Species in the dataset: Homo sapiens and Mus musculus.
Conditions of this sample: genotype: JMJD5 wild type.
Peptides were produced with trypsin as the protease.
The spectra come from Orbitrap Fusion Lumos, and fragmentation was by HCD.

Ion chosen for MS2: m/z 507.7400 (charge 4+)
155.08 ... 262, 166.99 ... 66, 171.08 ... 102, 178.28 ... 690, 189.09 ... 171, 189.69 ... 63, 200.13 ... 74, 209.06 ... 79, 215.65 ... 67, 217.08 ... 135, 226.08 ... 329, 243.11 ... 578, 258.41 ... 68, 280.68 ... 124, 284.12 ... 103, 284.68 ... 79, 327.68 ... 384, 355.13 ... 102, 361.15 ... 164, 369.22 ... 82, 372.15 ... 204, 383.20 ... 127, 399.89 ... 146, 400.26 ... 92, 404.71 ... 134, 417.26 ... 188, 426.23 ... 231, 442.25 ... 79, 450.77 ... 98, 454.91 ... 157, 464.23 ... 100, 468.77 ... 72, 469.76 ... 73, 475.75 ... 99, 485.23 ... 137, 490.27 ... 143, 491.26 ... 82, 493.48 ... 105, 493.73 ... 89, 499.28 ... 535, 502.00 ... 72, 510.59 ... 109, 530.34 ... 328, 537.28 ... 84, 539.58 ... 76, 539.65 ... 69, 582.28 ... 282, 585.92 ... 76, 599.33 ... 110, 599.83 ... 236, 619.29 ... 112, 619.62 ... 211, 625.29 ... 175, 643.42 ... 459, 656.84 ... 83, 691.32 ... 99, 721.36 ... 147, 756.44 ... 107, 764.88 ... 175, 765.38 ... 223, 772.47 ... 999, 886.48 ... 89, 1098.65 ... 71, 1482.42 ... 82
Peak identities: y5^2 at 280.68 | y11^2 at 599.33 | y11^3 at 399.89 | y12^2 at 656.84 | y13^2 at 721.36 | y14^2 at 764.88 | y16^3 at 582.28 | y17^3 at 625.29 | y18^4 at 493.48 | b2 at 155.08 | b3 at 284.12 | y9-H2O at 886.48 | y18^4+i at 493.73 | y14^2+i at 765.38
Possible identities:
1. GPESESEDHRASGEVRTGK	90%
Mods: none
Calculated monoisotopic mass: 2026.9304 Da
Intensity explained: 19%
Backbone bonds with an ion: 8 of 18
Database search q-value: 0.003
Protein: DNA-dependent protein kinase catalytic subunit (PRKDC, P78527)
Protein positions: 500-518
Taxon: Homo sapiens